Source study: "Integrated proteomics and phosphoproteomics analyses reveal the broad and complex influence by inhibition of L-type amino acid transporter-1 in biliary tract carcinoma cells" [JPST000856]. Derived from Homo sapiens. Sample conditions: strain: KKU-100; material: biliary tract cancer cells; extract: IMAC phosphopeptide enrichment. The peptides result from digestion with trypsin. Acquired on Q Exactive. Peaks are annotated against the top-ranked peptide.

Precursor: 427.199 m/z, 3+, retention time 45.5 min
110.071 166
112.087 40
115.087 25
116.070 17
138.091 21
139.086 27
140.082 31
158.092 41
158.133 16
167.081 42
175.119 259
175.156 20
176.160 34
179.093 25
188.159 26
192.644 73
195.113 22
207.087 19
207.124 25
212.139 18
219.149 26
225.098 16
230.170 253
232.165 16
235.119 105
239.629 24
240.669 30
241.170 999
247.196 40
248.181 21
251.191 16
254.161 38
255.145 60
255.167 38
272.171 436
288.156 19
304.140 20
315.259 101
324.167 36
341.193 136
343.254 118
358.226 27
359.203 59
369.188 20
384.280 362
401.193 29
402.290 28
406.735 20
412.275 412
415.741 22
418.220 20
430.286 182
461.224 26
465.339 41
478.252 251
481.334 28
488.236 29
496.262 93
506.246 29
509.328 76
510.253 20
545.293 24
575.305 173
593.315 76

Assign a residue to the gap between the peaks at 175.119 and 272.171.
The observed gap, 97.052, agrees with the residue mass of proline (P), 97.053.

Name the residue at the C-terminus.
Arginine, symbol R.

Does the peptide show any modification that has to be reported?
Yes. The peptide carries the following: a TMT 6/10/11-plex tag on the N-terminus, phosphorylation on S2 and phosphorylation on S6.

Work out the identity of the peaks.
y1 +R	175.119
y2 +P	272.171
y5^3 +PHS(+79.97)	225.098
b1 +(+229.16)-L	343.254
b2 +S(+79.97)	510.253
y1-NH3	158.092
y2-H2O	254.161
y2-NH3	255.145
y3-H3PO4	341.193
y4-H3PO4	478.252
y4-H3PO4^2	239.629
y5-H3PO4	575.305
y5-H3PO4^2	288.156
b2-H3PO4	412.275
b3-H3PO4	509.328
a1	315.259
int PP	195.113
int PH-CO	207.124
int PH	235.119
H immonium	110.071
R-NH3 immonium	112.087
whole tag	230.170

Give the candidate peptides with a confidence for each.
1) (+229.16)-LS(+79.97)PPHS(+79.97)PR [0.99]